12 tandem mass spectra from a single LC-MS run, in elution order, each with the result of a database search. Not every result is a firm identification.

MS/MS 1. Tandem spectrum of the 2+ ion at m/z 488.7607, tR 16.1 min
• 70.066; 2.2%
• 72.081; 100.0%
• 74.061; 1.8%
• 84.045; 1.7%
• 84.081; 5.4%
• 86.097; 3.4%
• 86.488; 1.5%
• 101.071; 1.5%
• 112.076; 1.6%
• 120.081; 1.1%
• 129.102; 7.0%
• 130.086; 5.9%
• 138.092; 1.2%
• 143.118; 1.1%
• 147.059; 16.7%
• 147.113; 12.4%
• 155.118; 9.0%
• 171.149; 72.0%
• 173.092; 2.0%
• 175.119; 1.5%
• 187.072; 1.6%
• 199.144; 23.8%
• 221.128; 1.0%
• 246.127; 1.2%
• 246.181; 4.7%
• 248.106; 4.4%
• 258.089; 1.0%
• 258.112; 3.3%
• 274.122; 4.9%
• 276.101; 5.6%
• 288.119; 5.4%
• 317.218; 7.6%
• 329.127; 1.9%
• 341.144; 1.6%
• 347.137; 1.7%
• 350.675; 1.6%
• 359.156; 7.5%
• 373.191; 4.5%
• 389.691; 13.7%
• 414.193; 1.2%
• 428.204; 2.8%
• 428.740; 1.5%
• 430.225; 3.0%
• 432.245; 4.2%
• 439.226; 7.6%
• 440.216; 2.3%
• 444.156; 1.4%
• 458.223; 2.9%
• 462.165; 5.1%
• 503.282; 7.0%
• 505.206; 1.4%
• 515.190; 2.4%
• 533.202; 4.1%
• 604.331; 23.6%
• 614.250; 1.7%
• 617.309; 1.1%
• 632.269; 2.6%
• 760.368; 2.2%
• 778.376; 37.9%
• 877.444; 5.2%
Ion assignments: no assignments
Suggested sequence: unknown

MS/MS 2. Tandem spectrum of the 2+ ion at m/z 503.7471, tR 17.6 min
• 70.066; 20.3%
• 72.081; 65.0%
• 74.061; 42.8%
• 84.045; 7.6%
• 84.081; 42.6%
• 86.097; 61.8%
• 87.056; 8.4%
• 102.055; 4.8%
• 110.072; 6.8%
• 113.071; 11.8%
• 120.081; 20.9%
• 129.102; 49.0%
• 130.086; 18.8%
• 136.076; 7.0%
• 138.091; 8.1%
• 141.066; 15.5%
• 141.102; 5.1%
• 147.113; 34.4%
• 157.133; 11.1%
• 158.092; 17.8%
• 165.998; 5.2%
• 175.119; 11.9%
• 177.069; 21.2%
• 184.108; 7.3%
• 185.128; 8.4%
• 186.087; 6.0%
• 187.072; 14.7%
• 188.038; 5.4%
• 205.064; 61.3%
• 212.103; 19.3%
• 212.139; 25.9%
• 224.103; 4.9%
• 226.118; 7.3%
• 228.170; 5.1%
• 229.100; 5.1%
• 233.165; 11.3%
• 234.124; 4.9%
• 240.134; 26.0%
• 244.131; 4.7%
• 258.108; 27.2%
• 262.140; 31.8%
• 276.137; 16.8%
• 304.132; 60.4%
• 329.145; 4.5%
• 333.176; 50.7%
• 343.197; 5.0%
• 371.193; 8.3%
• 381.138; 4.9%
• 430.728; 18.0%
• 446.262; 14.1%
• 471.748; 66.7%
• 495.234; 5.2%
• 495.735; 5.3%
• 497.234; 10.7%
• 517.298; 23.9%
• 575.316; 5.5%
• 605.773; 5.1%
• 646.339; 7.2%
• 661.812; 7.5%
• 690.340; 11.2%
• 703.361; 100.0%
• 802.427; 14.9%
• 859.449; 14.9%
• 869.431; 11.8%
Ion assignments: 147.113 y1, 262.140 y2, 333.176 y3, 446.262 y4, 517.298 y5, 646.339 y6, 703.361 y7, 802.427 y8, 859.449 y9, 205.064 b2, 304.132 b3, 129.102 y1-H2O, 130.086 y1-NH3, 244.131 y2-H2O, 141.066 b2-CH4SO, 240.134 b3-CH4SO, 497.234 b6-CH4SO, 177.069 a2, 276.137 a3, 471.748 parent-CH4SO^2, 495.234 parent-NH3^2, 157.133 int(AI-CO), 185.128 int(AI), 187.072 int(GE), 258.108 int(GEA), 371.193 int(GEAI), 72.081 imm V, 84.045 imm E-H2O, 84.081 imm K-NH3, 86.097 imm L/I, 102.055 imm E, 495.735 parent-NH3^2 M+1
Suggested sequence: M[+15.9949]GVGEAIADK
Match probability: 99%

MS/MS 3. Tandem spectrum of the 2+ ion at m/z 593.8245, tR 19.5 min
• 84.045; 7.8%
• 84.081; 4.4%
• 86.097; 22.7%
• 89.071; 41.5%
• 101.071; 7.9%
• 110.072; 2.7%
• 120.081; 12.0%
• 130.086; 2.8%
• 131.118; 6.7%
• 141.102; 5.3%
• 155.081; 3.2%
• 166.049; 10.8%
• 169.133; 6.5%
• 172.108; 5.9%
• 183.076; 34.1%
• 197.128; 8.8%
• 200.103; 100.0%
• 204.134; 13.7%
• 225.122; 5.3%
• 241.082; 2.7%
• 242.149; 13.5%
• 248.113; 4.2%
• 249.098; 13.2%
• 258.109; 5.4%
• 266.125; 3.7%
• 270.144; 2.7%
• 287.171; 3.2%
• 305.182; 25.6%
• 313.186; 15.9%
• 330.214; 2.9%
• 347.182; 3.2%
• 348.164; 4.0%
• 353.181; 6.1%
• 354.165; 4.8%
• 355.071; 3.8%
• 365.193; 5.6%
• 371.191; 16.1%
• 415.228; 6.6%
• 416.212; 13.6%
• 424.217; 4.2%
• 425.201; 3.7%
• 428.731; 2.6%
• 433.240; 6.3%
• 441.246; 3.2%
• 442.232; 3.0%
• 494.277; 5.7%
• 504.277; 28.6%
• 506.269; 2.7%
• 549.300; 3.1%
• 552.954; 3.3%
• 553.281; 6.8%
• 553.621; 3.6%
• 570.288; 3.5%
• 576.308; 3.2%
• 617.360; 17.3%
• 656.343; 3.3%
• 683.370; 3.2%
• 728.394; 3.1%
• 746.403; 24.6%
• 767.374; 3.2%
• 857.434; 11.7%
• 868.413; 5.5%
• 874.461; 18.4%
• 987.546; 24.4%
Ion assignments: 204.134 y2, 504.277 y5, 617.360 y6, 746.403 y7, 874.461 y8, 242.149 b2, 313.186 b3, 441.246 b4, 570.288 b5, 683.370 b6, 130.086 y1-NH3, 728.394 y7-H2O, 365.193 y7-NH3^2, 857.434 y8-NH3, 428.731 y8-H2O^2, 225.122 b2-NH3, 424.217 b4-NH3, 353.181 int(QEI-H2O), 371.191 int(QEI), 442.232 int(AQEI), 84.045 imm E-H2O, 84.081 imm K-NH3, 86.097 imm L/I, 101.071 imm Q
Suggested sequence: K[+42.0106]AAQEIVNSGK
Match probability: 90%

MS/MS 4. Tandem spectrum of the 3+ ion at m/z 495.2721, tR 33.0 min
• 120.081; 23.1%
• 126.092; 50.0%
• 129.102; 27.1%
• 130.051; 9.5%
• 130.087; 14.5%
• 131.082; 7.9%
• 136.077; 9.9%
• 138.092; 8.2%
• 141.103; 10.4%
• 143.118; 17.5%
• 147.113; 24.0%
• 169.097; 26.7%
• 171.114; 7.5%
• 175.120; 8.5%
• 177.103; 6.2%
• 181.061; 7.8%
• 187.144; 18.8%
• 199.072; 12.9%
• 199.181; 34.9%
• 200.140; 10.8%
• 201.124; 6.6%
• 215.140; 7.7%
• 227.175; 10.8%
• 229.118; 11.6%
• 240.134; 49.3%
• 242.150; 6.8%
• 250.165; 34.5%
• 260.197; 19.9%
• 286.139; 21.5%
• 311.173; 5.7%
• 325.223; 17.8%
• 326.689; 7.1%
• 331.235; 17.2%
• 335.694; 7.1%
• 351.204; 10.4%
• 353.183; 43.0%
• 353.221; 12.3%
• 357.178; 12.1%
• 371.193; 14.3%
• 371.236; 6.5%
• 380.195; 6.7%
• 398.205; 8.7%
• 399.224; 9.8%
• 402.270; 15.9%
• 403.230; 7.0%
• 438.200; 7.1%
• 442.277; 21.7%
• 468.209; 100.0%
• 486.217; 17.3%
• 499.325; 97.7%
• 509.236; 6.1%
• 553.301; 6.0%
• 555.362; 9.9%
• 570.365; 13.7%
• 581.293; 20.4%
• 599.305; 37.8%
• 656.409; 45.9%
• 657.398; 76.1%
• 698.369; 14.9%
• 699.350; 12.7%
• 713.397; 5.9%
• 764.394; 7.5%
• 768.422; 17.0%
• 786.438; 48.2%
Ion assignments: 147.113 y1, 260.197 y2, 331.235 y3, 402.270 y4, 499.325 y5, 250.165 y5^2, 570.365 y6, 657.398 y7, 786.438 y8, 371.193 b3, 486.217 b4, 599.305 b5, 698.369 b6, 129.102 y1-H2O, 130.087 y1-NH3, 768.422 y8-H2O, 353.183 b3-H2O, 468.209 b4-H2O, 581.293 b5-H2O, 141.103 int(AP-CO), 169.097 int(AP), 201.124 int(DL-CO), 229.118 int(DL), 240.134 int(APA), 242.150 int(AK[+42.0106]), 286.139 int(K[+42.0106]D), 311.173 int(APAA), 353.221 int(PAAL), 357.178 int(AK[+42.0106]D), 399.224 int(K[+42.0106]DL), 126.092 imm K(ac)-NH3, 143.118 imm K(ac)
Suggested sequence: EAK[+42.0106]DLVESAPAALK
Match probability: 65%
Alternatives: [+42.0106]-EAKDLVESAPAALK - 25%
The fragments leave the site open.

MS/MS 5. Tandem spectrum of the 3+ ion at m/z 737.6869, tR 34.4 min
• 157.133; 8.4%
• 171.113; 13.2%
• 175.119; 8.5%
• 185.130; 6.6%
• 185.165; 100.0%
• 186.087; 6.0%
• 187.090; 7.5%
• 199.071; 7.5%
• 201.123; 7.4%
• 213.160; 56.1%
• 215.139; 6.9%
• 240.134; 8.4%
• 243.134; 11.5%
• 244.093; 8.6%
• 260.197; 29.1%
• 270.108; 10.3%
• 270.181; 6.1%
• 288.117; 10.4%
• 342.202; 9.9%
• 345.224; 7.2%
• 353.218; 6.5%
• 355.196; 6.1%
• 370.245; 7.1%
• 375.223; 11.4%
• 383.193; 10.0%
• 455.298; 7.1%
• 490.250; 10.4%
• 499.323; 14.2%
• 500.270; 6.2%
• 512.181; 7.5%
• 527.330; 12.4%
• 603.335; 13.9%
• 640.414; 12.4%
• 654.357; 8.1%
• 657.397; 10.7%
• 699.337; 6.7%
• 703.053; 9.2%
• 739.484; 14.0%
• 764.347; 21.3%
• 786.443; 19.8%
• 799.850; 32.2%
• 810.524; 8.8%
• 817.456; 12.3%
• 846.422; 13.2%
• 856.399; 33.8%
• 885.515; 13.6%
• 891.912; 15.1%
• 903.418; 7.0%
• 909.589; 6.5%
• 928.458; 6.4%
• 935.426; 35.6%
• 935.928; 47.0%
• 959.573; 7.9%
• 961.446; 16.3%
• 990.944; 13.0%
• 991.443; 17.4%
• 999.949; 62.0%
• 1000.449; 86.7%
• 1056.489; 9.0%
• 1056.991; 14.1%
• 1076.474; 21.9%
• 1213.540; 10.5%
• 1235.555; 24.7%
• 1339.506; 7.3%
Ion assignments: 260.197 y2, 375.223 y3, 490.250 y4, 603.335 y5, 846.422 y8, 961.446 y9, 1076.474 y10, 1213.540 y11, 799.850 y15^2, 856.399 y16^2, 891.912 y17^2, 935.426 y18^2, 999.949 y19^2, 1056.489 y20^2, 213.160 b2, 342.202 b3, 500.270 b5, 990.944 y19-H2O^2, 991.443 y19-NH3^2, 185.165 a2, 157.133 int(AI-CO), 185.130 int(AI), 186.087 int(AN), 215.139 int(LE-CO), 243.134 int(LE), 244.093 int(DGA), 270.108 int(ESA-H2O), 288.117 int(ESA), 935.928 y18^2 M+1, 1000.449 y19^2 M+1, 1056.991 y20^2 M+1
Suggested sequence: VLESAIANAEHN[+0.9840]DGADIDDLK
Match probability: 99%

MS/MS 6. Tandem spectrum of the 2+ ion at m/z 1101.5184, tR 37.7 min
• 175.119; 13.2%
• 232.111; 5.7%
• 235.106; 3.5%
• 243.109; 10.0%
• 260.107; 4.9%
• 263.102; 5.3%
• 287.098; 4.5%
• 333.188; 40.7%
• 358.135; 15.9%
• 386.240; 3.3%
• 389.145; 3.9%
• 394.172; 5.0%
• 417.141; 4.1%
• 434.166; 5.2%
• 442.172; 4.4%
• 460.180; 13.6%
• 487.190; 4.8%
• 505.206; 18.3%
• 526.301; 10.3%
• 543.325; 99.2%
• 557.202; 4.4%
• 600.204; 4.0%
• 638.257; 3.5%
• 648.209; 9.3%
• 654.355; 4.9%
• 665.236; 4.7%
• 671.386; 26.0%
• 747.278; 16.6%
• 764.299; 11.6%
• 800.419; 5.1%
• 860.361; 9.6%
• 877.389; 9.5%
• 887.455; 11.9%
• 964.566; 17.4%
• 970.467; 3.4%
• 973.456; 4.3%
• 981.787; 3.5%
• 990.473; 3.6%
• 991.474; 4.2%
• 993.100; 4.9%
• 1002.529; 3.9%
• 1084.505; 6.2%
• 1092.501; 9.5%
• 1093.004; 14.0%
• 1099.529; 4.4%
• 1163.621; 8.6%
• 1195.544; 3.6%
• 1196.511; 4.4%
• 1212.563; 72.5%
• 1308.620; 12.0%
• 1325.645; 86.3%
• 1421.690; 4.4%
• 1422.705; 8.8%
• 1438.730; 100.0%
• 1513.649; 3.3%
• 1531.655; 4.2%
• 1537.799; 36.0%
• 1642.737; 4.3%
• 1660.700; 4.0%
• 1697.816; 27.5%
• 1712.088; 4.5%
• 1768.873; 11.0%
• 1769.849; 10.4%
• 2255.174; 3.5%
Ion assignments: 175.119 y1, 333.188 y3, 543.325 y5, 671.386 y6, 800.419 y7, 887.455 y8, 1212.563 y11, 1325.645 y12, 1438.730 y13, 1537.799 y14, 1697.816 y15, 1768.873 y16, 970.467 y18^2, 263.102 b2, 434.166 b4, 505.206 b5, 665.236 b6, 764.299 b7, 877.389 b8, 990.473 b9, 1531.655 b14, 526.301 y5-NH3, 654.355 y6-NH3, 1195.544 y11-NH3, 1308.620 y12-NH3, 1421.690 y13-NH3, 417.141 b4-NH3, 487.190 b5-H2O, 648.209 b6-NH3, 747.278 b7-NH3, 860.361 b8-NH3, 973.456 b9-NH3, 1513.649 b14-H2O, 235.106 a2, 1092.501 parent-H2O^2, 1093.004 parent-NH3^2, 232.111 int(C[+57.0215]V-CO), 243.109 int(GNA), 260.107 int(C[+57.0215]V), 287.098 int(DGN), 358.135 int(DGNA), 991.474 b9 M+1
Suggested sequence: FDGNAC[+57.0215]VILN[-17.0265]NNSEQPIGTR
Match probability: 20%
Alternatives: FDGNAC[+57.0215]VLLN[-17.0265]NNSEQPIGTR - 20%; FDGNAC[+57.0215]VILNN[-17.0265]NSEQPIGTR - 20%; FDGNAC[+57.0215]VILNNN[-17.0265]SEQPIGTR - 20%

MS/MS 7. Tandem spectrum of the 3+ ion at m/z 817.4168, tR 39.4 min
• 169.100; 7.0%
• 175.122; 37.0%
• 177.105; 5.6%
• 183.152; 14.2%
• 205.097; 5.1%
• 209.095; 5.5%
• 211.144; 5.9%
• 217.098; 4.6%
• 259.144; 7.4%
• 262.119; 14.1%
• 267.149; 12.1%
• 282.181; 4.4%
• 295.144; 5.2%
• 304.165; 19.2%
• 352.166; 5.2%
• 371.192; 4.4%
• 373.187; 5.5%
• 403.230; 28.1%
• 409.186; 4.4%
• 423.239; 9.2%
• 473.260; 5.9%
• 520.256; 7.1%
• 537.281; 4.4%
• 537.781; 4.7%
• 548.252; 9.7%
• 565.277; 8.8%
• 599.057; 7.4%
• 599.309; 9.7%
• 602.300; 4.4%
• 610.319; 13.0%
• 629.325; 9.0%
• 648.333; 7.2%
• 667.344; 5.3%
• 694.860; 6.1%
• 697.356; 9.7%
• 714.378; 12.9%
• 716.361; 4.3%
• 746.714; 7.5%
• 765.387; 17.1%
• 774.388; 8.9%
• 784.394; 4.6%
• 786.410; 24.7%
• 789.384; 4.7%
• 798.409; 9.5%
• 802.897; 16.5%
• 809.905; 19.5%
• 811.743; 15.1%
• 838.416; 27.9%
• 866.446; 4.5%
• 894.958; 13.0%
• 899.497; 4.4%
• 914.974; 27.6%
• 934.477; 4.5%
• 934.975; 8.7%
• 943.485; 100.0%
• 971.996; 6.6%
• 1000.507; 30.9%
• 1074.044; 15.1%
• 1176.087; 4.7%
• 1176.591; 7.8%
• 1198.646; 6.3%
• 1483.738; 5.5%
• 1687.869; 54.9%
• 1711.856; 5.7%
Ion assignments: 403.230 y3, 473.260 y8^2, 537.781 y9^2, 602.300 y10^2, 694.860 y11^2, 802.897 y13^2, 838.416 y14^2, 894.958 y15^2, 943.485 y16^2, 1000.507 y17^2, 1074.044 y18^2, 716.361 y18^3, 765.387 y19^3, 1176.087 y20^2, 784.394 y20^3, 304.165 b3, 565.277 b5, 934.477 y16-H2O^2, 934.975 y16-NH3^2, 548.252 b5-NH3, 537.281 a5, 811.743 parent-NH3^3, 205.097 int(GF), 211.144 int(PI), 262.119 int(FN), 267.149 int(FF-CO), 282.181 int(PIA), 295.144 int(FF), 352.166 int(GFF), 409.186 int(FFN), 1176.591 y20^2 M+1
Suggested sequence: VGFFNPIASEK[+57.0215]EEGTRLDLDR
Match probability: 65%
Alternatives: VGFFNPIASEKE[+57.0215]EGTRLDLDR - 10%
The fragments leave the site open.

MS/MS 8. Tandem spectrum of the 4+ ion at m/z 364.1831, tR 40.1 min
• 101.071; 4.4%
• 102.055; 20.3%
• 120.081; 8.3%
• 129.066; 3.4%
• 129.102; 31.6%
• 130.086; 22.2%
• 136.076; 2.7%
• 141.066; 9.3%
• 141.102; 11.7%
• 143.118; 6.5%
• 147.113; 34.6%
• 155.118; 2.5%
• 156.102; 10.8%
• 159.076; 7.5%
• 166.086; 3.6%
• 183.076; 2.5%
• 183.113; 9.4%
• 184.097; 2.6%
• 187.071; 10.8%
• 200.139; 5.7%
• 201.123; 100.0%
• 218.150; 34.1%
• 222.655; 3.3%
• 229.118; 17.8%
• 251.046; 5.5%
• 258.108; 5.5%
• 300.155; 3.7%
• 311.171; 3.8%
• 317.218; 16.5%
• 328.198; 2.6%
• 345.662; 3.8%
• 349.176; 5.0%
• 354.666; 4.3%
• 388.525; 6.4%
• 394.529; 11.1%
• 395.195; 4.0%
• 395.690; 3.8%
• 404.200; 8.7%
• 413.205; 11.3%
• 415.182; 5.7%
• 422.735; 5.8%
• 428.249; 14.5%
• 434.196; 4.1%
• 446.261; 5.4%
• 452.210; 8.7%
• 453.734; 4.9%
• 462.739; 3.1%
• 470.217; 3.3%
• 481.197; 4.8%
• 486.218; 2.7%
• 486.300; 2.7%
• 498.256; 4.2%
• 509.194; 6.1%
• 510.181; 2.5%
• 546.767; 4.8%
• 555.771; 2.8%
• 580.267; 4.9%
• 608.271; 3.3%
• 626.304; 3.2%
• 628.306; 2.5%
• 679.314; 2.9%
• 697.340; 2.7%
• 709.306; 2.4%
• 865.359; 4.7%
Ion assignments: 147.113 y1, 218.150 y2, 317.218 y3, 470.217 y4, 626.304 y6, 697.340 y7, 349.176 y7^2, 229.118 b2, 300.155 b3, 415.182 b4, 486.218 b5, 129.102 y1-H2O, 130.086 y1-NH3, 200.139 y2-H2O, 452.210 y4-H2O, 201.123 a2, 101.071 int(AG-CO), 129.066 int(AG), 159.076 int(AD-CO), 187.071 int(AD), 258.108 int(ADA)
Suggested sequence: DIADAVTAAGVEVAK + an aluminium ion in place of three protons (+23.958 Da) (site open)
Match probability: 90%

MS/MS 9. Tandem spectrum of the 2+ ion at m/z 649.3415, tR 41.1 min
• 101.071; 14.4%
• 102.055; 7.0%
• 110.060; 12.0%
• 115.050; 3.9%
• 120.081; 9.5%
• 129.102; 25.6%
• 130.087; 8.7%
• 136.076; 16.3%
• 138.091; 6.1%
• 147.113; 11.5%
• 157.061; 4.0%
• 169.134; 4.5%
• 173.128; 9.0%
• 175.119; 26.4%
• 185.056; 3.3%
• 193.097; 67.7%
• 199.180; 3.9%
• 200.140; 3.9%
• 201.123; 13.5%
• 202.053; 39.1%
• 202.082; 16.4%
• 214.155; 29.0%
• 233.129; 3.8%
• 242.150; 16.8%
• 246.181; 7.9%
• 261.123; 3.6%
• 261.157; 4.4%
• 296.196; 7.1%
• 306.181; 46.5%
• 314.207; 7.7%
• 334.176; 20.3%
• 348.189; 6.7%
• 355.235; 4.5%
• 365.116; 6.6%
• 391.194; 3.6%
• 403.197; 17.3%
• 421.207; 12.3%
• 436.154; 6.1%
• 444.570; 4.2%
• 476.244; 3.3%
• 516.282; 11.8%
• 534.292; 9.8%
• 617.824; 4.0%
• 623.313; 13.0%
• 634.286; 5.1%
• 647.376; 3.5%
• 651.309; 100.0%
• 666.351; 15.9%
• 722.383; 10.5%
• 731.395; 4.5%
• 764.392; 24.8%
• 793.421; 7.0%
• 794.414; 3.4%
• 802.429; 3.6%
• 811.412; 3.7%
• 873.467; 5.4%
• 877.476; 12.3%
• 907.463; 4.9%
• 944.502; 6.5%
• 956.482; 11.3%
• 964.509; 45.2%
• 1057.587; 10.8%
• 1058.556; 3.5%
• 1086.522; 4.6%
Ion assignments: 175.119 y1, 391.194 y3, 651.309 y5, 764.392 y6, 877.476 y7, 964.509 y8, 334.176 b2, 421.207 b3, 534.292 b4, 647.376 b5, 634.286 y5-NH3, 403.197 b3-H2O, 516.282 b4-H2O, 193.097 a1, 306.181 a2, 173.128 int(LS-CO), 201.123 int(LS), 233.129 int(PY-CO), 261.123 int(PY), 296.196 int(LSL-H2O), 314.207 int(LSL), 136.076 imm Y
Suggested sequence: [+57.0215]-YLSLLPYTDR
Match probability: 70%

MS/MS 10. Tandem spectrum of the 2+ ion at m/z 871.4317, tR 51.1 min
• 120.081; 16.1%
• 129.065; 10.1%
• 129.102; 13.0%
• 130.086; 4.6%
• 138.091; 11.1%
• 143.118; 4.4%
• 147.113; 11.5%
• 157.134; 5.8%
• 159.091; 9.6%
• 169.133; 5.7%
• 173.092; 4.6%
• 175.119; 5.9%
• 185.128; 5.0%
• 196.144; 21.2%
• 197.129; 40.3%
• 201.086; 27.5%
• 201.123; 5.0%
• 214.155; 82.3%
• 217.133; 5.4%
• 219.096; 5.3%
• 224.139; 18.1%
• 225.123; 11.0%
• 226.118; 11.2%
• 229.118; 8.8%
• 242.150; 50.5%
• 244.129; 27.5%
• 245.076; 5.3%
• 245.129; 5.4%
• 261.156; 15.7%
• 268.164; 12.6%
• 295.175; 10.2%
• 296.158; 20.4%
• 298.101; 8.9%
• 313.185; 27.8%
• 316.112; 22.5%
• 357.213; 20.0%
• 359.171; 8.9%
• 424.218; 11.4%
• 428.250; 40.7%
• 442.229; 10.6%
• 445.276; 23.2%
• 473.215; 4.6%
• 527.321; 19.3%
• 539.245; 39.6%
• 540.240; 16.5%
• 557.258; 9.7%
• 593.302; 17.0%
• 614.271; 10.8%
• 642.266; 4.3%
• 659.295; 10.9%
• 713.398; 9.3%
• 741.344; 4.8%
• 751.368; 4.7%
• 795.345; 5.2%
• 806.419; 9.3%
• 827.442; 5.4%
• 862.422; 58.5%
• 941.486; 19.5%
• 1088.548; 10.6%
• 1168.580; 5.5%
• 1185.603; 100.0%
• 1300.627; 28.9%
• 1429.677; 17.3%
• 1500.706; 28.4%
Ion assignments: no assignments
Suggested sequence: none found

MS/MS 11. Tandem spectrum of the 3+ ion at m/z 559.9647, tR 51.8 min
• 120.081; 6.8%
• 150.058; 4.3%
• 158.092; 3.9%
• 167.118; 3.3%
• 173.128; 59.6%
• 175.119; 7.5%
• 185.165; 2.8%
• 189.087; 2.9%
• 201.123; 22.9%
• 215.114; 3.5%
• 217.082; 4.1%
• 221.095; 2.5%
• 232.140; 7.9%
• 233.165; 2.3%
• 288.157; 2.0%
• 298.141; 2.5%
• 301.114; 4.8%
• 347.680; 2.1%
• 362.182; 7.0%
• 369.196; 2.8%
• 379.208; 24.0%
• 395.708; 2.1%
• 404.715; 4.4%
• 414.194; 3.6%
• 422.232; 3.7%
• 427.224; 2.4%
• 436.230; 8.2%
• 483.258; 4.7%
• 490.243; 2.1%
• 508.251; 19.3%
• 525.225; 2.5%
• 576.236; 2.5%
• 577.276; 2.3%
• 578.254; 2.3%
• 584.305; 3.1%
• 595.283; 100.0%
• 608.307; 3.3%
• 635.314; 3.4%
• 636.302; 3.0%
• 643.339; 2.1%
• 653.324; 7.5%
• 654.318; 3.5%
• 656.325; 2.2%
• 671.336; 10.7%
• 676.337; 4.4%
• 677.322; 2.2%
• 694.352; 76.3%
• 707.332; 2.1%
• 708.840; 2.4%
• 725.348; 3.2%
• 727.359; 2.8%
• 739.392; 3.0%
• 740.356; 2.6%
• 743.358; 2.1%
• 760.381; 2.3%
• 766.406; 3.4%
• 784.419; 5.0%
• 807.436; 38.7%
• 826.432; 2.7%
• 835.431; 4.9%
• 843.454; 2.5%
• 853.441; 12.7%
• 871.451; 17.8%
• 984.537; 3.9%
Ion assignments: 175.119 y1, 232.140 y2, 379.208 y3, 508.251 y4, 595.283 y5, 694.352 y6, 347.680 y6^2, 807.436 y7, 739.392 y14^2, 201.123 b2, 288.157 b3, 743.358 b8, 871.451 b9, 436.230 b9^2, 984.537 b10, 158.092 y1-NH3, 215.114 y2-NH3, 362.182 y3-NH3, 490.243 y4-H2O, 577.276 y5-H2O, 578.254 y5-NH3, 676.337 y6-H2O, 677.322 y6-NH3, 395.708 y7-NH3^2, 725.348 b8-H2O, 853.441 b9-H2O, 427.224 b9-H2O^2, 173.128 a2, 843.454 a9, 189.087 int(ST), 217.082 int(SE), 120.081 imm F
Suggested sequence: SLSTE[-18.0106]ATAKIVSEFGR
Match probability: 15%
Alternatives: SLST[-18.0106]EATAKIVSEFGR - 10%; SLSTEAT[-18.0106]AKIVSEFGR - 10%
The fragments leave the site open.

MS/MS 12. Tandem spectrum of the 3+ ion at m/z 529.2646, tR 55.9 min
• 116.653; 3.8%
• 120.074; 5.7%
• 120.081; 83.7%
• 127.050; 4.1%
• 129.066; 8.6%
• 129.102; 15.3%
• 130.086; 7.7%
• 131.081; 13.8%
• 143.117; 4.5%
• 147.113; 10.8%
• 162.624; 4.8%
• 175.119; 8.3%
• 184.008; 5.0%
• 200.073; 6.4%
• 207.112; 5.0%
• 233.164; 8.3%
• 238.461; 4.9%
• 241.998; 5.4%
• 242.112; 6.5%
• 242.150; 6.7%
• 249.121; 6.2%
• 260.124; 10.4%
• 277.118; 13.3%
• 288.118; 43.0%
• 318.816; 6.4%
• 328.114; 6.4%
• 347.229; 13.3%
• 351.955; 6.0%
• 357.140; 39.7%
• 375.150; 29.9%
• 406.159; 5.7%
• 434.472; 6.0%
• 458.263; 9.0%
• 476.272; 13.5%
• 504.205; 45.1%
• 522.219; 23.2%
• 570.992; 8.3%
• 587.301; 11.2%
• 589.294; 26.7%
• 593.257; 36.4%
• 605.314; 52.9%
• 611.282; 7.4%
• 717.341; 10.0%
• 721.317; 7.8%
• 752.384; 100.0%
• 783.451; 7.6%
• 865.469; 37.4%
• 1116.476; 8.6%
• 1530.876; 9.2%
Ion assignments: 147.113 y1, 347.229 y3, 476.272 y4, 605.314 y5, 752.384 y6, 865.469 y7, 288.118 b2, 375.150 b3, 522.219 b4, 593.257 b5, 721.317 b6, 129.102 y1-H2O, 130.086 y1-NH3, 458.263 y4-H2O, 587.301 y5-H2O, 357.140 b3-H2O, 504.205 b4-H2O, 131.081 a1, 260.124 a2, 242.150 int(QL), 249.121 int(FE-CO), 277.118 int(FE), 406.159 int(FEE), 120.081 imm F
Suggested sequence: [+57.0215]-TESFAQLFEESLK
Match probability: 70%

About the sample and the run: Recorded for this sample: method: data-dependent acquisition. Protease used: trypsin. Fragmented using HCD.